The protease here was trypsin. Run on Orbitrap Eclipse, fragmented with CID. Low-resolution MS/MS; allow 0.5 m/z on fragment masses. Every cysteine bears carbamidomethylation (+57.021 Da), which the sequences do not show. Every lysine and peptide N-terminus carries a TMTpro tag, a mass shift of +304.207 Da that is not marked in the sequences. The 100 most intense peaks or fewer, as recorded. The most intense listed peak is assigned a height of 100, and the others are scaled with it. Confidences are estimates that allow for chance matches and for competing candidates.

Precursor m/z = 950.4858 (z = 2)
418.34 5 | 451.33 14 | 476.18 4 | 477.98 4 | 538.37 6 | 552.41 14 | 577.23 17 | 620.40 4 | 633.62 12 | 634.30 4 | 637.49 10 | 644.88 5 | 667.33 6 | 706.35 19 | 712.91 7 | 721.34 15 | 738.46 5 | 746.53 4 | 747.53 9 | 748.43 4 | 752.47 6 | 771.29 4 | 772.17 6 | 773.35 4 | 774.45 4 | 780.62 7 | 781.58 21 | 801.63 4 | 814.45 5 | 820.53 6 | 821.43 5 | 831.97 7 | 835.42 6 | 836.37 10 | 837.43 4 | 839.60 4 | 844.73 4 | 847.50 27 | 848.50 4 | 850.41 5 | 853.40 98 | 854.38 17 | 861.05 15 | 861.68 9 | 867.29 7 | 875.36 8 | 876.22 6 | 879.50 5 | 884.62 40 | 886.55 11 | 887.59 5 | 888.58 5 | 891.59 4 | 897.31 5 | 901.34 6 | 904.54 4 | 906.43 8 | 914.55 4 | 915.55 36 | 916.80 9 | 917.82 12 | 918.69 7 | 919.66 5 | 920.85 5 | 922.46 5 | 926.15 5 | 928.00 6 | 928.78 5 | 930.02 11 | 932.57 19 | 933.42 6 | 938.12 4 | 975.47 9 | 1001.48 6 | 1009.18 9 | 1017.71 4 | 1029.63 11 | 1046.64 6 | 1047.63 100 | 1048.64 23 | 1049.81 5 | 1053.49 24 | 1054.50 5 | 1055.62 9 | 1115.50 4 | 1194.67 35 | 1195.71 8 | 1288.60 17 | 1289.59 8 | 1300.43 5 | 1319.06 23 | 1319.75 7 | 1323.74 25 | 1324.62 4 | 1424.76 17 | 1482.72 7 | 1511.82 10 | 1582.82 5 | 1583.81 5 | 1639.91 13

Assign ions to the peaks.
418.34 b1+, 476.18 y4+, 577.23 y5+, 620.40 b3+, 706.35 y6+, 748.43 b4+, 835.42 y7-H2O+, 836.37 y7-NH3+, 837.43 y7-NH3+ M+1, 847.50 b5+, 848.50 b5+ M+1, 853.40 y7+, 854.38 y7+ M+1, 1029.63 b7-H2O+, 1047.63 b7+, 1048.64 b7+ M+1, 1053.49 y9+, 1054.50 y9+ M+1, 1194.67 b8+, 1195.71 b8+ M+1, 1323.74 b9+, 1324.62 b9+ M+1, 1424.76 b10+, 1482.72 y13+, 1511.82 b11+, 1639.91 b12+

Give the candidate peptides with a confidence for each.
* LSDQVTVFETSQQN | 99%

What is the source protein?
Trafficking protein particle complex subunit 8 (TRAPPC8, Q9Y2L5), residues 1411 to 1424.

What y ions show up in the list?
y4, y5, y6, y7, y9 and y13.

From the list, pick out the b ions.
b1, b3, b4, b5, b7, b8, b9, b10, b11 and b12.

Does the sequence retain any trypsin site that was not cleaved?
It has none.